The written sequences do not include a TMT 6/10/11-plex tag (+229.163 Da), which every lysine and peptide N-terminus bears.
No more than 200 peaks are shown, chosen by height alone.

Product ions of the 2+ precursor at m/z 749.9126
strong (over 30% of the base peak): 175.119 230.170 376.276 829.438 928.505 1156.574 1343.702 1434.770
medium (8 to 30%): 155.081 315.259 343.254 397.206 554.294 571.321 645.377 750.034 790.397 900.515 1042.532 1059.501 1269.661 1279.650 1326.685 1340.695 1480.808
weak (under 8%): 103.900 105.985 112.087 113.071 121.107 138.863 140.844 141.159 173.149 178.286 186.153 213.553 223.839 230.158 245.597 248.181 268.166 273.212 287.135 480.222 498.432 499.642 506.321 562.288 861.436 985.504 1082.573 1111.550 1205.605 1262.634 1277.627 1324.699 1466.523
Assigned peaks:
mz,ion
175.12,y1
571.32,y5
985.50,y11
1042.53,y12
1156.57,y13
343.25,b1
829.44,b8
928.51,b9
1082.57,b11
1324.70,b13
287.14,y2-NH3
554.29,y5-NH3
315.26,a1
900.52,a9
268.17,int(PGI)
397.21,int(PGIE)
112.09,Imm-R-NH3
230.17,tag ion
Best match: INGGGGGSVPGIER, 0.99
Mods: only the fixed ones
Monoisotopic mass: 1497.8102 Da
Precursor mass error: +0.3 ppm
Matched intensity: 49%
Backbone bonds with an ion: 7 of 13
Protein: Heterogeneous nuclear ribonucleoprotein M (HNRNPM, A0A8C0NG61)
Protein positions: 424-437
Order not shown by the fragments: G4-S8, P10-G11, I12-E13

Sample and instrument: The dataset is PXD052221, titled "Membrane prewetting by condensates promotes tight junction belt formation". The origin of the sample is Canis lupus familiaris. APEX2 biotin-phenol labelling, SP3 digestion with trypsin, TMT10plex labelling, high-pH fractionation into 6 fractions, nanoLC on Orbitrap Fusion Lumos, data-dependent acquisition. Conditions of this sample: strain: MDCK-II. Protein digestion was performed with trypsin. The data come from Orbitrap Fusion Lumos.